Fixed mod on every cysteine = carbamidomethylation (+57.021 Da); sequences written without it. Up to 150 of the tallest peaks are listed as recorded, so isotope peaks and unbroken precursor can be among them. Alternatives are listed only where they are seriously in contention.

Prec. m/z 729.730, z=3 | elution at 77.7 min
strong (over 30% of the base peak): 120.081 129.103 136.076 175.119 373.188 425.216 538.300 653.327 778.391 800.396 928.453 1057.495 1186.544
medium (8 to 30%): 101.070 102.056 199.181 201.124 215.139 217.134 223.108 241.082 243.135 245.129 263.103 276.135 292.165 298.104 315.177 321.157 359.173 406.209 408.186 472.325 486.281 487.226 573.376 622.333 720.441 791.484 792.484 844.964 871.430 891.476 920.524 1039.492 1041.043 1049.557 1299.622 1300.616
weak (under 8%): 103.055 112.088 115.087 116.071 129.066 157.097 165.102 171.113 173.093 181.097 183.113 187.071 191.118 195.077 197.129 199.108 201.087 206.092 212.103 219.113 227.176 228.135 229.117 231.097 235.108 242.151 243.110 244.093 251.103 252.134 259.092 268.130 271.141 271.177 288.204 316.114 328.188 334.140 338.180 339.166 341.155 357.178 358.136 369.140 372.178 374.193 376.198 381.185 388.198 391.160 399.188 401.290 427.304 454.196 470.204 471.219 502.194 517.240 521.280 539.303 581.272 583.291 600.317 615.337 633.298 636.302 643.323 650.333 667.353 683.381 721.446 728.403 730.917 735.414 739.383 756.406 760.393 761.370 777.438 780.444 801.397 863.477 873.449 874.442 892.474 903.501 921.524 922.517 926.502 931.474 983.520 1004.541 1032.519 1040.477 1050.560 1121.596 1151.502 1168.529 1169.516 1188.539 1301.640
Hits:
* LNQDLVVSPTAEEAFTALLR, highly likely, 90%
Modified residues: none
Calculated monoisotopic mass: 2186.1583 Da
Matched intensity: 21%
Cleavages seen: 12 of 19
Neutral mass: 2186.168 Da
Order not shown by the fragments: L1-N2, Q3-D4, L5-V6, V7-A11
Peak identities: 101.070 [immonium Q], 102.056 [immonium E], 112.088 [immonium R-NH3], 120.081 [immonium F], 175.119 [y1], 228.135 [b2], 271.177 [y2-NH3], 288.204 [y2], 338.180 [b3-H2O], 339.166 [b3-NH3], 401.290 [y3], 454.196 [b4-NH3], 471.219 [b4], 472.325 [y4], 573.376 [y5], 683.381 [b6], 720.441 [y6], 721.446 [y6 13C], 791.484 [y7], 792.484 [y7 13C], 903.501 [y8-NH3], 920.524 [y8], 921.524 [y8 13C], 1049.557 [y9], 1050.560 [y9 13C], 1121.596 [b11-NH3]
Probable co-eluting peptide: YKNPFQILEEGAFDISYR/3 at m/z 730.70, with 292.165 [b2], 406.209 [b3], 425.216 [y3], 538.300 [y4], 650.333 [b5], 653.327 [y5], 778.391 [b6], 800.396 [y6], 871.430 [y7], 891.476 [b7], 928.453 [y8], 1057.495 [y9], 1186.544 [y10], 1299.622 [y11]

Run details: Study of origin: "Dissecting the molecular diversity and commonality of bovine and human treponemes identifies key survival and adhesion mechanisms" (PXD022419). Experimental condition: material: cell pellet. Peptides were generated by digestion with trypsin. Data acquired on Q Exactive.